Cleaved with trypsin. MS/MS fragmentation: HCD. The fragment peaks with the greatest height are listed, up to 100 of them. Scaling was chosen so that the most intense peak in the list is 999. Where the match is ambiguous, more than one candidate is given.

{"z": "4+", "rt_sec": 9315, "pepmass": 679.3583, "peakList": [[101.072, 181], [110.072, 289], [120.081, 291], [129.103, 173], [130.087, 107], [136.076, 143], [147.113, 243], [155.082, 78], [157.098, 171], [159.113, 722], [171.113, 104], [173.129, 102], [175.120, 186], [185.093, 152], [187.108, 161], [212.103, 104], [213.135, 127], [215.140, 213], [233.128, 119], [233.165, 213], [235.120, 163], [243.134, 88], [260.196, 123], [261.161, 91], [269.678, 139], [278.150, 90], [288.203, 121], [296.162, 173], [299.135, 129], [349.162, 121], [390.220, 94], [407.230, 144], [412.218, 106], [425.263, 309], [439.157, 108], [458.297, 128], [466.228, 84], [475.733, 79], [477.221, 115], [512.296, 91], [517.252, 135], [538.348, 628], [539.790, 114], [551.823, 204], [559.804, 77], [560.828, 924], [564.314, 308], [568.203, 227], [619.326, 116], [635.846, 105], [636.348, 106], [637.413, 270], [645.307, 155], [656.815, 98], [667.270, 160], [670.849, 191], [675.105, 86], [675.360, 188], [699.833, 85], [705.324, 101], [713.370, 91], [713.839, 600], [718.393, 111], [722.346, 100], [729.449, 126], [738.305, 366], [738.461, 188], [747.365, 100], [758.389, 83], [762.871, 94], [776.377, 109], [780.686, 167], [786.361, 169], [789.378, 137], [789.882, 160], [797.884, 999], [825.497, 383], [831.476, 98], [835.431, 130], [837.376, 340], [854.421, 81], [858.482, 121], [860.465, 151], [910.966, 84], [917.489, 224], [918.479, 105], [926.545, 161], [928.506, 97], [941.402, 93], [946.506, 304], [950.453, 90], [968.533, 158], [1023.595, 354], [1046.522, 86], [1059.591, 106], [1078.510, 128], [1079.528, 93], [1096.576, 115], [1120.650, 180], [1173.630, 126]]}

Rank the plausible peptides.
[Carbamyl]-EEHEVAVLGAPHNPAPPTSTVIHIR (0.99)

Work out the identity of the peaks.
175.12: y1, 288.20: y2, 425.26: y3, 213.14: y3^2+, 538.35: y4, 269.68: y4^2+, 637.41: y5, 738.46: y6, 825.50: y7, 926.55: y8, 1023.60: y9, 512.30: y9^2+, 1120.65: y10, 560.83: y10^2+, 636.35: y24^4+, 439.16: b3, 568.20: b4, 667.27: b5, 738.31: b6, 837.38: b7, 950.45: b8, 475.73: b8^2+, 1078.51: b10, 656.82: b12^2+, 713.84: b13^2+, 797.88: b15^2+, 261.16: y4-NH3^2+, 551.82: y10-H2O^2+, 705.32: b13-NH3^2+, 789.38: b15-NH3^2+, 675.11: precursor-NH3^4+, 171.11: int(VA), 212.10: int(NP), 235.12: int(PH), 278.15: int(PPT-H2O), 296.16: int(PPT), 349.16: int(PHN), 517.25: int(PHNPA), 110.07: H immonium, 675.36: precursor-NH3^4+ 13C, 789.88: b15-NH3^2+ 13C